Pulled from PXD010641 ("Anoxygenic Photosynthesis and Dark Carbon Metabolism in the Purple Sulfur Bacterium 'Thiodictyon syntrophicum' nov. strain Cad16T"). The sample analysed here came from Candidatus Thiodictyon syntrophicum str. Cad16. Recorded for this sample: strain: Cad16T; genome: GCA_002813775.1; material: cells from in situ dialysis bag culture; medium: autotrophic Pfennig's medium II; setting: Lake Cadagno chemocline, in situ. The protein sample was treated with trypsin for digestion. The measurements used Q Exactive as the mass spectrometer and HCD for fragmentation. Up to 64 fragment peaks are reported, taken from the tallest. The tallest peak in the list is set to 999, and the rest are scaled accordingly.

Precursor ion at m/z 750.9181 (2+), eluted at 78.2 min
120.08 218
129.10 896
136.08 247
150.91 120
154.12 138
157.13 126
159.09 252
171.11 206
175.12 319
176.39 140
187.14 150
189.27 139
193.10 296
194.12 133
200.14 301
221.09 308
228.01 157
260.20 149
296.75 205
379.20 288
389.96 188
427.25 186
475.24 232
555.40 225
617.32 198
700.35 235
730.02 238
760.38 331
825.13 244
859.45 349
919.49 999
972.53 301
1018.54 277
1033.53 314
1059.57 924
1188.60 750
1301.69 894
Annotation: 175.12 = y1 +R, 760.38 = y6, 859.45 = y7 +V, 972.53 = y8 +L, 1059.57 = y9 +S, 1188.60 = y10 +E, 1301.69 = y11 +L, 200.14 = b2 +AK
Best candidate: AKLESLVEELVDR
Assignment confidence: 0.99
Close rivals: none in contention
Modified residues: none
Molecular formula: C65H113N17O23
Calculated mass: 1499.8195 Da
Precursor error: +1.4 ppm
Share of listed intensity explained: 36%
Bonds covered: 7 of 12